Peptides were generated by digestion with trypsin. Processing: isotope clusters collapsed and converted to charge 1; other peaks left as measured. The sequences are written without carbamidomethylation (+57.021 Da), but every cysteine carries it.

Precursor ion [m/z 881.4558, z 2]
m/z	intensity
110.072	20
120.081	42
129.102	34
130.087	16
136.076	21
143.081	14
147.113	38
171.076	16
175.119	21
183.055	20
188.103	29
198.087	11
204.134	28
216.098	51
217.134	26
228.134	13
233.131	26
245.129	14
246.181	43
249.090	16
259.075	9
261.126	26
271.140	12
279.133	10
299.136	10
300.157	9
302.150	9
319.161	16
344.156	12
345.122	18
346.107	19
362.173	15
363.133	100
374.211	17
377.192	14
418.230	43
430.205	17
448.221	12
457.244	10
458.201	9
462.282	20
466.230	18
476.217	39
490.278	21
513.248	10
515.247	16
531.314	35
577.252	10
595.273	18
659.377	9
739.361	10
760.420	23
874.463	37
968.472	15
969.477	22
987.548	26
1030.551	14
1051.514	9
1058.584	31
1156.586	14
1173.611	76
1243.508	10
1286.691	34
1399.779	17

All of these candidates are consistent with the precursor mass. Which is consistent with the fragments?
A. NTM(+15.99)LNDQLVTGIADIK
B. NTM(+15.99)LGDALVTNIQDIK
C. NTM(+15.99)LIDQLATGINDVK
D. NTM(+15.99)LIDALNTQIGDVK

(D)

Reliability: 0.99
Identified fragments: {"y1-H2O": 129.102, "y1-NH3": 130.087, "y1": 147.113, "a2": 188.103, "b2-H2O": 198.087, "b2": 216.098, "int LN": 228.134, "int M(+15.99)L-CO": 233.131, "y2": 246.181, "int TM(+15.99)": 249.090, "int M(+15.99)L": 261.126, "b3-CH4SO": 299.136, "int IDA": 300.157, "int NTQ": 344.156, "b3-H2O": 345.122, "b3-NH3": 346.107, "int TM(+15.99)L": 362.173, "b3": 363.133, "int M(+15.99)LI": 374.211, "y4": 418.230, "a4": 448.221, "int LNTQ": 457.244, "b4": 476.217, "y5": 531.314, "y6": 659.377, "y7": 760.420, "y8": 874.463, "y9": 987.548, "y10": 1058.584, "y11-NH3": 1156.586, "y11": 1173.611, "y12": 1286.691, "y13": 1399.779}